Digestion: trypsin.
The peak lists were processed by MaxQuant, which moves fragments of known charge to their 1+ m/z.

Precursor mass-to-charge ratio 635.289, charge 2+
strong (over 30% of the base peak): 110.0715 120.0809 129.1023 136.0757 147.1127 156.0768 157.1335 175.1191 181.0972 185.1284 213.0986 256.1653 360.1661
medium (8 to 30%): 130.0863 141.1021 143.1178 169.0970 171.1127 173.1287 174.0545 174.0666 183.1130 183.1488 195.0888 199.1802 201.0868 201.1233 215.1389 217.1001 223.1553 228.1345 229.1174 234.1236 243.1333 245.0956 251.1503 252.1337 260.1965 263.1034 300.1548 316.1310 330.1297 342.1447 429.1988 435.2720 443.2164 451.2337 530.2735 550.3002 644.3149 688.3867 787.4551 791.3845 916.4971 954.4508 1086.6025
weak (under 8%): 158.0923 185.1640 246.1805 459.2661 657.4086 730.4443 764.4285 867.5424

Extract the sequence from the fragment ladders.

Precursor m/z 635.289, charge 2+, neutral mass 1268.563 Da.

y ladder, read from the C-terminal end, beginning with water plus a proton (19.018):
y1 156.0768: +137.0590 = H
y2 213.0986: +57.0218 = G
y3 360.1661: +147.0675 = F
y5 530.2735: +170.1074 = tentatively A + V, or G + L/I, order unknown
y6 644.3149: +114.0414 = N
y7 791.3845: +147.0696 = F
y8 954.4508: +163.0663 = Y
Going from the last y ion to the whole peptide (MH+): 315.12 = tentatively E + W, order unknown

The b series is read from the N-terminus and starts from a proton (1.007):
b2 245.0956: +244.0883 = tentatively D + E, or M(+15.99) + P, order unknown
b3 316.1310: +71.0354 = A

That gives (244.0883 Da)AYFN(170.1074 Da)FGH; these steps do not settle the rest.

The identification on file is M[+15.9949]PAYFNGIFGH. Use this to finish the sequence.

The gap of 244.0883 is M[+15.9949]P, calculated 244.088.
The gap of 170.1074 is GI, calculated 170.106.
Calculated mass 1268.565 Da; observed 1268.563 Da.

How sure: high, 95%
Fragment matches:
mz,ion
110.0715,H immonium
120.0809,F immonium
136.0757,Y immonium
156.0768,y1
181.0972,b2-CH4SO
195.0888,y2-H2O
213.0986,y2
217.1001,a2
245.0956,b2
252.1337,b3-CH4SO
316.1310,b3
360.1661,y3
530.2735,y5
644.3149,y6
791.3845,y7
954.4508,y8